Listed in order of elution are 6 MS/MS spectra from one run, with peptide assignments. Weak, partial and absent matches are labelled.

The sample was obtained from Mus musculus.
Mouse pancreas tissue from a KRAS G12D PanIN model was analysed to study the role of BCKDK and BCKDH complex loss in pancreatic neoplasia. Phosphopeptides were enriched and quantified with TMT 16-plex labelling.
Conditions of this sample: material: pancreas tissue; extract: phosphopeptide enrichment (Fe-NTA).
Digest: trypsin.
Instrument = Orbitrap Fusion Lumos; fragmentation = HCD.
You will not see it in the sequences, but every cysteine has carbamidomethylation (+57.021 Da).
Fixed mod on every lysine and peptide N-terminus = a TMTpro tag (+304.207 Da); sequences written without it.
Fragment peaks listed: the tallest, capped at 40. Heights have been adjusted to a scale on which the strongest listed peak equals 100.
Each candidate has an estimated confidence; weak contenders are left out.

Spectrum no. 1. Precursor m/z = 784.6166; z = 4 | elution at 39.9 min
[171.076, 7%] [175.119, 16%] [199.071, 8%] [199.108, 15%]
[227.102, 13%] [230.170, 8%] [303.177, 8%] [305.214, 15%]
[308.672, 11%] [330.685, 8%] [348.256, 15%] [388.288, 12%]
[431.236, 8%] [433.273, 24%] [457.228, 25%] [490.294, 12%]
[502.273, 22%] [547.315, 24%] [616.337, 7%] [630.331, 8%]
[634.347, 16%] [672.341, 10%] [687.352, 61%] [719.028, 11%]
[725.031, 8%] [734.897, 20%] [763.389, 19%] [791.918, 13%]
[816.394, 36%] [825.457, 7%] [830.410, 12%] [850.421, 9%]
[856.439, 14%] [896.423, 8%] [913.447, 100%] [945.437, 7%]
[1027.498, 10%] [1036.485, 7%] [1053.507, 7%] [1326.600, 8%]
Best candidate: QNSESGEKNEGSES[+79.9663]APEGQAQQR
Probability: 0.85
Alternative assignments: QNSESGEKNEGS[+79.9663]ESAPEGQAQQR [0.10]
Theoretical neutral mass: 3134.4399 Da | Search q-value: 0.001 | Peptide ends: one end was not made by the enzyme
Ions assigned (top candidate): y8 (913.447); y6 (687.352); y7 (816.394); y8^2+ (457.228); b1 (433.273); b2 (547.315); y4 (502.273); b8^2+ (734.897); b4 (763.389); y1 (175.119); b3 (634.347); int(PE-CO) (199.108); cleaved tag (305.214); b10^2+ (856.439); b9^2+ (791.918); int(PE) (227.102); b14-H3PO4^2+ (1027.498); b5 (850.421); y3 (431.236); y2 (303.177); y13-H3PO4 (1326.600); y8-NH3 (896.423); y5 (630.331); y10-H3PO4 (1053.507); b3-H2O (616.337); b7 (1036.485)

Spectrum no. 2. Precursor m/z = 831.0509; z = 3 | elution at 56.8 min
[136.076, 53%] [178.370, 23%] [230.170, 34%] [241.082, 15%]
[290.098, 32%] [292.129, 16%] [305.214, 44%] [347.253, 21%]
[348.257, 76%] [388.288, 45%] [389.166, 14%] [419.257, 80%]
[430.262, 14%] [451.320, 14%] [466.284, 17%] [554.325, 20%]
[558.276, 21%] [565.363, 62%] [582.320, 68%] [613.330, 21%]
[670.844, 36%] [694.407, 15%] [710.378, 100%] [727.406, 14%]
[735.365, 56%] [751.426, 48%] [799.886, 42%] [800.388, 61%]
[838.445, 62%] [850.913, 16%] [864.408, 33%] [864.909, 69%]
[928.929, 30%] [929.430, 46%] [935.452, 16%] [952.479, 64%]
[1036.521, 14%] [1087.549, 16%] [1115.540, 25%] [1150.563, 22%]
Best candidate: NYQQNYQNSES[+79.9663]GEKN
Probability: 0.90
Alternative assignments: NYQQNYQNS[+79.9663]ESGEKN [0.10]
Theoretical neutral mass: 2490.1310 Da | Peptide ends: one end was not made by the enzyme
Ions assigned (top candidate): b3 (710.378); b1 (419.257); b2 (582.320); b5 (952.479); b4 (838.445); y2 (565.363); imm(Y) (136.076); y4 (751.426); cleaved tag (305.214); b6 (1115.540); y8-H3PO4 (1150.563); a2 (554.325); int(YQ) (292.129); b5-NH3 (935.452); a6 (1087.549); y3 (694.407); y7-H3PO4 (1036.521)

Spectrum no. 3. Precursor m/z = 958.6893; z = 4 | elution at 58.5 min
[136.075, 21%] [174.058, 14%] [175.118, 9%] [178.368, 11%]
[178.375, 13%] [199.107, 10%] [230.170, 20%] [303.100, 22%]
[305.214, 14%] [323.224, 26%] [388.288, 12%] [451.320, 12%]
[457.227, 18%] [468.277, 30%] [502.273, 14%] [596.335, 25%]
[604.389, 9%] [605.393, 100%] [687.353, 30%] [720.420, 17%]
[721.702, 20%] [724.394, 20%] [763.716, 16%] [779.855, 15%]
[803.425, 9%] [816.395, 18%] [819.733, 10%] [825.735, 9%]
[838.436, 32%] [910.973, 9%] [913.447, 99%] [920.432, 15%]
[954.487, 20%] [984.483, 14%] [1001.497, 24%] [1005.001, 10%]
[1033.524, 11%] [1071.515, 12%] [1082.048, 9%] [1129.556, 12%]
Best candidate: YQQNYQNSESGEKNEGS[+79.9663]ESAPEGQAQQR
Probability: 0.35
Alternative assignments: YQQNYQNS[+79.9663]ESGEKNEGSESAPEGQAQQR [0.30]; YQQNYQNSES[+79.9663]GEKNEGSESAPEGQAQQR [0.25]
Ions assigned (top candidate): y8 (913.447); b4 (838.436); y6 (687.353); b1 (468.277); b2 (596.335); b5 (1001.497); imm(Y) (136.075); b3 (724.394); y7 (816.395); y8^2+ (457.227); y4 (502.273); y9 (984.483); cleaved tag (305.214); y10 (1071.515); b6 (1129.556); y1 (175.118)

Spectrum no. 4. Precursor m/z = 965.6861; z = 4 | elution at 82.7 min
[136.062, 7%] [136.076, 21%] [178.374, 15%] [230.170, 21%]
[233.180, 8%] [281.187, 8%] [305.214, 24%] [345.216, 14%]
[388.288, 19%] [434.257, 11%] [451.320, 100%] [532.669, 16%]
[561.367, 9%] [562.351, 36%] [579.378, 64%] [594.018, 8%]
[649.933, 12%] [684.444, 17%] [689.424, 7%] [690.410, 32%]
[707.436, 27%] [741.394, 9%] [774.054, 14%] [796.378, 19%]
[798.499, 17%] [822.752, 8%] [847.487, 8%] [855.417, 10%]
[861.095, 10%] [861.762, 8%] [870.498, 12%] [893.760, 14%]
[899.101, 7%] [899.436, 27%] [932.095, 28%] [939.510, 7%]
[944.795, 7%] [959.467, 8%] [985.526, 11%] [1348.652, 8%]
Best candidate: EKKS[+79.9663]LDS[+79.9663]DES[+79.9663]EDEDDDYQQK
Probability: 0.98
Alternative assignments: none found
Theoretical neutral mass: 3858.7157 Da | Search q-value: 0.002
Ions assigned: y1 (451.320); y2 (579.378); y2-NH3 (562.351); y3-NH3 (690.410); y3 (707.436); cleaved tag (305.214); imm(Y) (136.076); b6-H3PO4^2+ (798.499); b4-H3PO4^2+ (684.444); b3^2+ (649.933); y4 (870.498); y5 (985.526); b1 (434.257); y2-H2O (561.367); b6^2+ (847.487); y3-H2O (689.424); b8-H3PO4^2+ (939.510)

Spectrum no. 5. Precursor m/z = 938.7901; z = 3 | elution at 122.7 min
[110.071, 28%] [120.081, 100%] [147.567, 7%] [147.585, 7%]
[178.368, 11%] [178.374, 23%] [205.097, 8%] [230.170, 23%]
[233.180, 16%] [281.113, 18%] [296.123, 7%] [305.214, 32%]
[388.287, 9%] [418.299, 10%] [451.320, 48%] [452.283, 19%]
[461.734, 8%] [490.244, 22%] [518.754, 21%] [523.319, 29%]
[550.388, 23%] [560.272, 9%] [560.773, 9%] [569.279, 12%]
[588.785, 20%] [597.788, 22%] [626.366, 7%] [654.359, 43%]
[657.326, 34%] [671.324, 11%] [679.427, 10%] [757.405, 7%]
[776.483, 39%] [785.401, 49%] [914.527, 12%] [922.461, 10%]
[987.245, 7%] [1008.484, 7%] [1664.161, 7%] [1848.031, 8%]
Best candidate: FAMMHGGTGFAGIDSSS[+79.9663]PEVK
Probability: 0.60
Alternative assignments: FAMMHGGTGFAGIDS[+79.9663]SSPEVK [0.25]; FAMMHGGTGFAGIDSS[+79.9663]SPEVK [0.15]
Ions assigned (top candidate): imm(F) (120.081); b4 (785.401); y1 (451.320); b3 (654.359); y4 (776.483); cleaved tag (305.214); b2 (523.319); imm(H) (110.071); y2 (550.388); b6^2+ (490.244); b9^2+ (597.788); b7^2+ (518.754); b9-H2O^2+ (588.785); b1 (452.283); b8^2+ (569.279); b10^2+ (671.324); b5 (922.461); y3 (679.427); b8-H2O^2+ iso1 (560.773); b8-H2O^2+ (560.272); int(GF) (205.097); b5^2+ (461.734); a3 (626.366); a4 (757.405)

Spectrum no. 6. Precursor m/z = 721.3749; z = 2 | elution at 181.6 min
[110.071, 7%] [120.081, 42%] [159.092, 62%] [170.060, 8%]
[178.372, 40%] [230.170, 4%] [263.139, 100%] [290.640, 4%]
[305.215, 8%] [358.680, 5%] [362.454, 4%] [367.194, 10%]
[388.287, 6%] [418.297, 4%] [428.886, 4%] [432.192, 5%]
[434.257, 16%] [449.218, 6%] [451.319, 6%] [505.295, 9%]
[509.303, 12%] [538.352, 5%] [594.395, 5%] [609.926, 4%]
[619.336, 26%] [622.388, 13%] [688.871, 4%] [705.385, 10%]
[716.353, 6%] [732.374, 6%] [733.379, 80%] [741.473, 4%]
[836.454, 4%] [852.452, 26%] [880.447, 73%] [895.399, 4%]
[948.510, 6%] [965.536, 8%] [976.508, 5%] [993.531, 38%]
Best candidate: EANNFLWPF
Probability: 0.99
Alternative assignments: none found
Theoretical neutral mass: 1440.7362 Da | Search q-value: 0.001 | Peptide ends: one end was not made by the enzyme
Ions assigned: y2 (263.139); b4 (733.379); b5 (880.447); imm(W) (159.092); imm(F) (120.081); b6 (993.531); a5 (852.452); b3 (619.336); b1 (434.257); a4 (705.385); b2 (505.295); a6 (965.536); cleaved tag (305.215); b4-NH3 (716.353); y3 (449.218); b6-NH3 (976.508)